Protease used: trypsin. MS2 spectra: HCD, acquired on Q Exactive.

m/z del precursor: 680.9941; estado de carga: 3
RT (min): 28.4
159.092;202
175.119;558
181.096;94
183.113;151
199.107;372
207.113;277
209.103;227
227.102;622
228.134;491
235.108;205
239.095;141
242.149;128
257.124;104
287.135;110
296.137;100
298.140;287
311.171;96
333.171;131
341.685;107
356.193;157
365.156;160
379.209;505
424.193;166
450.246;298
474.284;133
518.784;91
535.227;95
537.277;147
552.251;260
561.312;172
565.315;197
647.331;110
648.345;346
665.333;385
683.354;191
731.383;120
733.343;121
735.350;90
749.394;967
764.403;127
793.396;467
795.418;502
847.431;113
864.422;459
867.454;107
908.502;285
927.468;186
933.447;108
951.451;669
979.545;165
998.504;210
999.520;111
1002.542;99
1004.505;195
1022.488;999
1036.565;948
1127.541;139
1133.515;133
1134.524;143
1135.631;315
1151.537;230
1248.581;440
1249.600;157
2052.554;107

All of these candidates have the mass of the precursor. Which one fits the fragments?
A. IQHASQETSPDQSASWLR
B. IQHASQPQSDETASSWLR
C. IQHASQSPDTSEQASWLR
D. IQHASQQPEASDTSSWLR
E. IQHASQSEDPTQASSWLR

D

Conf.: confident, 99%
What each peak is:
imm(W) 159.09
y1 175.12
int. PE-CO 199.11
int. HA 209.10
int. PE 227.10
b2 242.15
int. QQ 257.12
int. ASQ 287.14
int. HAS 296.14
int. PEA 298.14
b6(2+) 333.17
b3 379.21
int. QHAS 424.19
b4 450.25
y3 474.28
b5 537.28
y4 561.31
b6-H2O 647.33
y5 648.35
b6 665.33
y6-H2O 731.38
y6 749.39
b7 793.40
y7 864.42
y8-H2O 933.45
y8 951.45
y9 1022.49
y10-H2O 1133.52
y10-H2O M+1 1134.52
y10 1151.54
y11 1248.58